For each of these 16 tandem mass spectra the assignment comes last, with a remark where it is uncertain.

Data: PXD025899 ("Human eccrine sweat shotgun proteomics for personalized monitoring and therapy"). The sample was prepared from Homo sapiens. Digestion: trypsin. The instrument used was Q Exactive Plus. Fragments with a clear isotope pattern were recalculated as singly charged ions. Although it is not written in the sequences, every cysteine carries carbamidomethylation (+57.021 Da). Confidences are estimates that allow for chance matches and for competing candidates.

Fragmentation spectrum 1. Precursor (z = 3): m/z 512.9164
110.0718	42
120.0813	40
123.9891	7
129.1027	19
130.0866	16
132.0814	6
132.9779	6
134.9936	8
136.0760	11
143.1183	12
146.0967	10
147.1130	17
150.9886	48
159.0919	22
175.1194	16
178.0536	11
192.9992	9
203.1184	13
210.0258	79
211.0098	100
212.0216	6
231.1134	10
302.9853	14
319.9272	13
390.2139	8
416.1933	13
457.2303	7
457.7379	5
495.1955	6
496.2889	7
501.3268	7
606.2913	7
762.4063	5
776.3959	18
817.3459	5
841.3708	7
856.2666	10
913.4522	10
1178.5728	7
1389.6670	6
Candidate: (+26.02)-FGQGAHHGLSEGWK - fairly high, 85%
Taxon: Homo sapiens
Neutral mass: 1535.727 Da
Assignments: 110.0718 imm. H, 120.0813 imm. F, 159.0919 imm. W, 129.1027 y1-H2O, 776.3959 y7, 147.1130 y1, 130.0866 y1-NH3, 416.1933 b4, 203.1184 a2, 231.1134 b2, 913.4522 y8, 146.0967 a1, 390.2139 y3, 1178.5728 y11, 457.2303 y8(2+), 606.2913 y5

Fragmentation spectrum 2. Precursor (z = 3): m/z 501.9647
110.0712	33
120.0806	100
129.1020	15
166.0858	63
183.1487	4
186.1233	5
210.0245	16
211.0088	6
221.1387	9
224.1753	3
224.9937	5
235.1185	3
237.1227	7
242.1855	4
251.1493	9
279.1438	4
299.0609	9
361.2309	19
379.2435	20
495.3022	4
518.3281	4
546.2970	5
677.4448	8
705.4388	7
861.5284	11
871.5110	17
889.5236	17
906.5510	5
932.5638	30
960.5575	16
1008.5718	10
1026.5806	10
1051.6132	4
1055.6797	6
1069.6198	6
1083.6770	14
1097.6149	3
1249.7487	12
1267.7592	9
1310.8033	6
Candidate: KLHPIQRPIPSAF - fairly high, 90%
Elemental formula: C71H114N20O16
Taxon: Homo sapiens
Neutral mass: 1502.872 Da
Cleavage: one end was not made by the enzyme
Assignments: 120.0806 imm. F, 166.0858 y1, 110.0712 imm. H, 379.2435 b3, 361.2309 b3-H2O, 1083.6770 b9, 1249.7487 b11-H2O, 1267.7592 b11, 251.1493 int LH, 705.4388 int PIQRPI, 237.1227 y2, 1055.6797 a9, 495.3022 int PIQR, 242.1855 b2, 224.1753 b2-H2O, 235.1185 int HP

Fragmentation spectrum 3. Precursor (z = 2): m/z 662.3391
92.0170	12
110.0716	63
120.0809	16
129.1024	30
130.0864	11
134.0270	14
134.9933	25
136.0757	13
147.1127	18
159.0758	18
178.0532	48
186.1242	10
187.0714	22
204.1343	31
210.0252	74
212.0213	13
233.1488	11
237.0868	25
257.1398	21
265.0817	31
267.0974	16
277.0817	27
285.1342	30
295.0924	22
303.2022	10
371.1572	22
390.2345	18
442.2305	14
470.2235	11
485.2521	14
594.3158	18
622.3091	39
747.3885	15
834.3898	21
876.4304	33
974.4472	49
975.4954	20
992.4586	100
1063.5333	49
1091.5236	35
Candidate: HFSIHPDTGVIT - high, 99%
Elemental formula: C60H90N16O18
Taxon: Homo sapiens
Neutral mass: 1322.664 Da
Cleavage: one end was not made by the enzyme
Assignments: 992.4586 b9, 110.0716 imm. H, 974.4472 b9-H2O, 1063.5333 a10, 622.3091 b5, 1091.5236 b10, 285.1342 b2, 371.1572 int PDTG, 257.1398 a2, 834.3898 b7, 594.3158 a5, 120.0809 imm. F, 485.2521 b4, 470.2235 int PDTGV, 233.1488 y2

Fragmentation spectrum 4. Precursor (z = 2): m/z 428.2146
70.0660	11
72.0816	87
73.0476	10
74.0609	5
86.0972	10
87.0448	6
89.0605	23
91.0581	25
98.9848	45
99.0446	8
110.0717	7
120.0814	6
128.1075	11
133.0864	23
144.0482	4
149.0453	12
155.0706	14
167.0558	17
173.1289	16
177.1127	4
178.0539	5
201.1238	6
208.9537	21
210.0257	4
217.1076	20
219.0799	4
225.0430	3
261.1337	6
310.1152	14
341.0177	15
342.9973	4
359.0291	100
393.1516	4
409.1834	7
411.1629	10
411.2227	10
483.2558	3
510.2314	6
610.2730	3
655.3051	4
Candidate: VTGDHVDL - very low, 35%
Neutral mass: 854.415 Da
Assignments: 72.0816 imm. V, 173.1289 a2, 310.1152 int GDH, 411.1629 int TGDH, 86.0972 imm. L/I, 110.0717 imm. H, 409.1834 int GDHV, 201.1238 b2, 510.2314 b5, 74.0609 imm. T, 655.3051 y6, 483.2558 y4

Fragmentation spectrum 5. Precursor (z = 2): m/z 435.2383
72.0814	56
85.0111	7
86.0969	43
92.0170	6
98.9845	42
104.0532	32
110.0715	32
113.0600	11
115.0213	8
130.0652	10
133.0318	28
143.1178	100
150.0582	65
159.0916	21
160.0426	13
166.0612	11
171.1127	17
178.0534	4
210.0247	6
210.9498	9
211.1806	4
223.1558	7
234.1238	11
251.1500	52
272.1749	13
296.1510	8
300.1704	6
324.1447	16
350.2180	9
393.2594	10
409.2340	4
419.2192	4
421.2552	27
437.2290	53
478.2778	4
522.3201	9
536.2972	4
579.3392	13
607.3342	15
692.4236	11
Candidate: AVIHWIM - fairly high, 95%
Elemental formula: C42H64N10O8S
Taxon: Homo sapiens
Neutral mass: 868.462 Da
Cleavage: one end was not made by the enzyme
Assignments: 143.1178 a2, 150.0582 y1, 72.0814 imm. V, 437.2290 int IHW, 251.1500 int IH, 86.0969 imm. L/I, 110.0715 imm. H, 104.0532 imm. M, 421.2552 b4, 159.0916 imm. W, 171.1127 b2, 324.1447 int HW, 607.3342 b5, 272.1749 int WI-CO, 579.3392 a5, 393.2594 a4, 350.2180 int VIH, 296.1510 int HW-CO, 223.1558 int IH-CO, 300.1704 int WI, 536.2972 int VIHW

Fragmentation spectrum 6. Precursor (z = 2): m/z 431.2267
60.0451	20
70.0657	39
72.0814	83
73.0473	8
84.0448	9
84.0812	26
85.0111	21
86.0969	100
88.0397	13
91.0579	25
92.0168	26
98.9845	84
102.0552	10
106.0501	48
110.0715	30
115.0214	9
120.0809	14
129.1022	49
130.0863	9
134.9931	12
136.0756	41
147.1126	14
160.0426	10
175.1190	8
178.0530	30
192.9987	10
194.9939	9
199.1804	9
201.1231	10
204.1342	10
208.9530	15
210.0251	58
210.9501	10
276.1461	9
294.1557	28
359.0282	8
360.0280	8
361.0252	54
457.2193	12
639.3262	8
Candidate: GVHYISVS - low, 40%
Neutral mass: 860.439 Da
Assignments: 86.0969 imm. L/I, 72.0814 imm. V, 129.1022 a2, 106.0501 y1, 136.0756 imm. Y, 110.0715 imm. H, 294.1557 b3, 60.0451 imm. S, 88.0397 y1-H2O, 457.2193 b4, 201.1231 int IS, 276.1461 b3-H2O, 639.3262 b6-H2O

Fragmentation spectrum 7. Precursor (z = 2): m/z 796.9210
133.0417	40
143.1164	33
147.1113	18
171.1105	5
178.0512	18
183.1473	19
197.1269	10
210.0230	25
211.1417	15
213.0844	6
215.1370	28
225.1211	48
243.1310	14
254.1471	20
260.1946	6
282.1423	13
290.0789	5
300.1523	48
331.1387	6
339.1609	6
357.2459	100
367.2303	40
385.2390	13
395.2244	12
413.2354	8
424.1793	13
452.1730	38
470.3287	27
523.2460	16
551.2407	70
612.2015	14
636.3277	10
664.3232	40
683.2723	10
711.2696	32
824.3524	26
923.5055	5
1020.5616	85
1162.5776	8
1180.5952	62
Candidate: ELGICPDD(-18.01)AAVIPIK - low, 45%; alternatively ELGICPD(-18.01)DAAVIPIK - low, 45%
The site of the modification is ambiguous.
Taxon: Homo sapiens
Neutral mass: 1591.827 Da
Assignments, taking the likeliest candidate: 357.2459 y3, 1020.5616 y10, 551.2407 int PDD(-18.01)AAV, 1180.5952 y11, 225.1211 b2-H2O, 300.1523 b3, 133.0417 imm. C(cam), 452.1730 int PDD(-18.01)AA, 143.1164 int LG-CO, 215.1370 a2, 470.3287 y4, 183.1473 int IP-CO, 147.1113 y1, 211.1417 int IP, 243.1310 b2, 282.1423 b3-H2O, 385.2390 a4, 395.2244 b4-H2O, 413.2354 b4, 1162.5776 y11-H2O, 331.1387 int GIC, 260.1946 y2, 213.0844 int PD, 339.1609 int D(-18.01)AAV, 171.1105 int LG, 923.5055 y9

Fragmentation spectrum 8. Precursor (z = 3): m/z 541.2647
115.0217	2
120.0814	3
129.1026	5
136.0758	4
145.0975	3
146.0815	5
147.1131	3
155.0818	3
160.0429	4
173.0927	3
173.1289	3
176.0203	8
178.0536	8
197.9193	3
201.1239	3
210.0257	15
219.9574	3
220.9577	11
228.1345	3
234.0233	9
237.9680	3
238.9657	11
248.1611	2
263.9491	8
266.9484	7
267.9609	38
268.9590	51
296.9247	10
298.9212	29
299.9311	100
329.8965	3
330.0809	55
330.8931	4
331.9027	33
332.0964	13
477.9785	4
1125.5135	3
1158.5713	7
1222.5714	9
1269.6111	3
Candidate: ATVQPGQNFHM(+15.99)FTK - medium, 80%
Neutral mass: 1620.772 Da
Assignments: 1222.5714 y10, 1158.5713 y10-CH4SO, 129.1026 y1-H2O, 120.0814 imm. F, 1125.5135 y9, 173.0927 b2, 145.0975 a2, 147.1131 y1, 155.0818 b2-H2O, 248.1611 y2

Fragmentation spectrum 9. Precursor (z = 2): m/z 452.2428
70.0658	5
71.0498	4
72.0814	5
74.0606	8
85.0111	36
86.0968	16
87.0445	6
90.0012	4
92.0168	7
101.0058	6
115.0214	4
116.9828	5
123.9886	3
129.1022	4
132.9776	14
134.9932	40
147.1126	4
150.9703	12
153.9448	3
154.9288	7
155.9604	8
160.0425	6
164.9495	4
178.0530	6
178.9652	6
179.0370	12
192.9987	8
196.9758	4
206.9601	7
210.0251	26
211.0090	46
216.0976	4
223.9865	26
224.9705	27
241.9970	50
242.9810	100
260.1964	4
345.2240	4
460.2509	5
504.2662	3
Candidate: TNAIDELK - low, 45%
Neutral mass: 902.471 Da
Assignments: 86.0968 imm. L/I, 74.0606 a1, 216.0976 b2, 129.1022 y1-H2O, 260.1964 y2, 147.1126 y1, 504.2662 y4

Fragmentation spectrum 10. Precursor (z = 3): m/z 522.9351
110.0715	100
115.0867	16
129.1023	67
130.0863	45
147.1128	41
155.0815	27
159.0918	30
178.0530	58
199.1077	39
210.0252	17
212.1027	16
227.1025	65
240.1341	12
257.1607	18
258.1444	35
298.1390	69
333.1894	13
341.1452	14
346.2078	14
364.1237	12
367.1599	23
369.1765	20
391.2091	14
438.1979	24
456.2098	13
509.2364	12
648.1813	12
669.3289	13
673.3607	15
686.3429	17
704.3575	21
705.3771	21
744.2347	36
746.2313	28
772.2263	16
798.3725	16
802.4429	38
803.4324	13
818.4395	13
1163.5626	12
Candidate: (+26.02)-LGHGVHHGVNEAWK - very low, 35%
Neutral mass: 1565.783 Da
Assignments: 110.0715 imm. H, 129.1023 y1-H2O, 130.0863 y1-NH3, 147.1128 y1, 159.0918 imm. W, 391.2091 b4, 333.1894 y2, 1163.5626 b11

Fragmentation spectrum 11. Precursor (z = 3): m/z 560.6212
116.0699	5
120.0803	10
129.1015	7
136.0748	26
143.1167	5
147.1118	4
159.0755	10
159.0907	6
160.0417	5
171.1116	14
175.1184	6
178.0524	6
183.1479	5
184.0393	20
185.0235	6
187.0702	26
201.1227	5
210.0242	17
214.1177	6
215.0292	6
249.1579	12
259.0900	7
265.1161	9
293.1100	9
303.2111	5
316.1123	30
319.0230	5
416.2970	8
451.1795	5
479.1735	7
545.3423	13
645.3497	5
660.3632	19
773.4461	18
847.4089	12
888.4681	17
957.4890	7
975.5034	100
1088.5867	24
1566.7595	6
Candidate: IGEEYISDLDQ(+0.98)LRK - high, 99%
Elemental formula: C73H118N18O27
Taxon: Oryctolagus cuniculus
Neutral mass: 1678.842 Da
Assignments: 975.5034 y8, 316.1123 int GEE, 136.0748 imm. Y, 187.0702 int GE, 1088.5867 y9, 660.3632 y5, 773.4461 y6, 888.4681 y7, 171.1116 b2, 545.3423 y4, 159.0755 int GE-CO, 265.1161 int EY-CO, 293.1100 int EY, 416.2970 y3, 479.1735 int GEEY, 129.1015 y1-H2O, 259.0900 int EE, 957.4890 y8-H2O, 1566.7595 y13, 201.1227 int IS, 143.1167 a2, 303.2111 y2, 147.1118 y1

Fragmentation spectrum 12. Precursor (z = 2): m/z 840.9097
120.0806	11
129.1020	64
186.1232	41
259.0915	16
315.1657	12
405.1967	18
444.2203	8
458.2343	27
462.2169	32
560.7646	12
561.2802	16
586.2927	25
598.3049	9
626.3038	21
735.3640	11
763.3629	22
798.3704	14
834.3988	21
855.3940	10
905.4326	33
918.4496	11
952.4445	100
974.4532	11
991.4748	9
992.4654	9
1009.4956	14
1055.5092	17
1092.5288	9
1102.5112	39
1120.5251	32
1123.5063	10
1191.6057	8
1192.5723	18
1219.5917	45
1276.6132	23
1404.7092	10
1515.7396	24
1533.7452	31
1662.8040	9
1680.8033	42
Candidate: FGQGVHHAASQVGKEE - high, 99%
Elemental formula: C72H109N23O24
Taxon: Homo sapiens
Neutral mass: 1679.805 Da
Cleavage: one end was not made by the enzyme
Assignments: 1219.5917 b12, 1680.8033 p, 186.1232 int GK, 1102.5112 b11-H2O, 905.4326 b9, 1120.5251 b11, 462.2169 y4, 1533.7452 b15, 1515.7396 b15-H2O, 1276.6132 b13, 763.3629 b7, 834.3988 b8, 626.3038 b6, 405.1967 y3, 1192.5723 y11, 1055.5092 y10, 259.0915 y2-H2O, 561.2802 y5, 560.7646 b11(2+), 315.1657 int SQV, 974.4532 b10-H2O, 735.3640 a7, 918.4496 y9, 120.0806 imm. F, 1404.7092 b14, 992.4654 b10, 1092.5288 a11, 598.3049 a6, 444.2203 b9-H2O(2+), 1191.6057 a12

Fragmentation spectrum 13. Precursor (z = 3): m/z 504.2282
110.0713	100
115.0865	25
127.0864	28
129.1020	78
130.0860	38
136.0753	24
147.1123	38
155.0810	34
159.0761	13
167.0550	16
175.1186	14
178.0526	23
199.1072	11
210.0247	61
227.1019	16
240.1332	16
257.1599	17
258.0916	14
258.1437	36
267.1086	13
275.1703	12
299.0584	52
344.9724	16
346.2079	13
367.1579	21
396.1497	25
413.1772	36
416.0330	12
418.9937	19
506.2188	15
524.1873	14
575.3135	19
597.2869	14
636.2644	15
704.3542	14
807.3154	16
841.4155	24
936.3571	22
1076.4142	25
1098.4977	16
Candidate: PGSGNPCHEASAAQK - high, 99%
Elemental formula: C60H95N21O23S
Taxon: Homo sapiens
Neutral mass: 1509.663 Da
Cleavage: one end was not made by the enzyme
Assignments: 110.0713 imm. H, 129.1020 y1-H2O, 147.1123 y1, 130.0860 y1-NH3, 413.1772 b5, 258.1437 y2-NH3, 155.0810 b2, 127.0864 a2, 1076.4142 b11-H2O, 396.1497 b5-NH3, 841.4155 y8, 936.3571 b9, 575.3135 y6, 257.1599 y2-H2O, 1098.4977 y10, 807.3154 b8, 704.3542 y7, 258.0916 int PC, 524.1873 int PCHE, 346.2079 y3, 159.0761 int AS, 267.1086 int HE, 275.1703 y2

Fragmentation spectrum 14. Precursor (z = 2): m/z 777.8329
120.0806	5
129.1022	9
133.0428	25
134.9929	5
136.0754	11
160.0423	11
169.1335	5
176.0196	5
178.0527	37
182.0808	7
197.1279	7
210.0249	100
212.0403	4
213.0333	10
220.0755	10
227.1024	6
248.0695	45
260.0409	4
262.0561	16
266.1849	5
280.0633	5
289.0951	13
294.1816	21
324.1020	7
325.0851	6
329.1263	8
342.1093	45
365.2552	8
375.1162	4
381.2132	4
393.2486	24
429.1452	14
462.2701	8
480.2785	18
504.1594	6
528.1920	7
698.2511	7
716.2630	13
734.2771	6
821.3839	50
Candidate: EACQGTSPPVVSCY - fairly high, 85%
Elemental formula: C64H99N17O24S2
Taxon: Homo sapiens
Neutral mass: 1553.651 Da
Cleavage: one end was not made by the enzyme
Assignments: 821.3839 y7, 342.1093 y2, 133.0428 imm. C(cam), 393.2486 int PPVV, 294.1816 int PPV, 480.2785 int PPVVS, 429.1452 y3, 716.2630 b7-H2O, 136.0754 imm. Y, 324.1020 y2-H2O, 528.1920 b5-H2O, 182.0808 y1, 734.2771 b7, 381.2132 int SPPV

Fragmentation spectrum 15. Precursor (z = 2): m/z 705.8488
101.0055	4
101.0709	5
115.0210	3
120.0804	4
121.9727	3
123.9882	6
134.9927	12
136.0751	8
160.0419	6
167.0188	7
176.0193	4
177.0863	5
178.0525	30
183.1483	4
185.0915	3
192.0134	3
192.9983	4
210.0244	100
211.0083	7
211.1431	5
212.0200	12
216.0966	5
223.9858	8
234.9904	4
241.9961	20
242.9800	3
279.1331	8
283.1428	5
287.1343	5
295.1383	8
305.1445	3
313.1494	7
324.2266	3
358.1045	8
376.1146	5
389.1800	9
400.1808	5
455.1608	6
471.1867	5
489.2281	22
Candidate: YFSSNPIIPSQSA - low, 60%
Neutral mass: 1409.683 Da
Assignments: 489.2281 y5, 136.0751 imm. Y, 283.1428 a2, 177.0863 y2, 101.0709 imm. Q, 287.1343 y3-H2O, 120.0804 imm. F, 305.1445 y3

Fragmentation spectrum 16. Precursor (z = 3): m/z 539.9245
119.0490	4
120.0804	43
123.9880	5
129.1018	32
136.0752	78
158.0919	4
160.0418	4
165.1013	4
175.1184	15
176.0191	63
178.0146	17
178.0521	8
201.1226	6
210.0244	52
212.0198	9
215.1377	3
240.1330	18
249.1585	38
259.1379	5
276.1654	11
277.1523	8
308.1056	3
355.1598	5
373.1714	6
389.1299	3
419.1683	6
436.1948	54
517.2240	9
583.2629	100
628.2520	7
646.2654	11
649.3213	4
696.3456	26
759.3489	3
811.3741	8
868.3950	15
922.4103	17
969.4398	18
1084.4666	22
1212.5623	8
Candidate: YIEKDTGDIFCTR - high, 99%
Elemental formula: C70H108N18O24S
Taxon: Homo sapiens
Neutral mass: 1616.752 Da
Cleavage: one end was not made by the enzyme
Assignments: 583.2629 y4, 136.0752 imm. Y, 436.1948 y3, 120.0804 imm. F, 249.1585 a2, 696.3456 y5, 1084.4666 y9, 969.4398 y8, 922.4103 b8, 175.1184 y1, 868.3950 y7, 276.1654 y2, 1212.5623 y10, 277.1523 b2, 811.3741 y6, 373.1714 int EKD, 419.1683 y3-NH3, 259.1379 y2-NH3, 355.1598 int EKD-H2O, 649.3213 b5, 158.0919 y1-NH3, 308.1056 int FC, 389.1299 int DTGD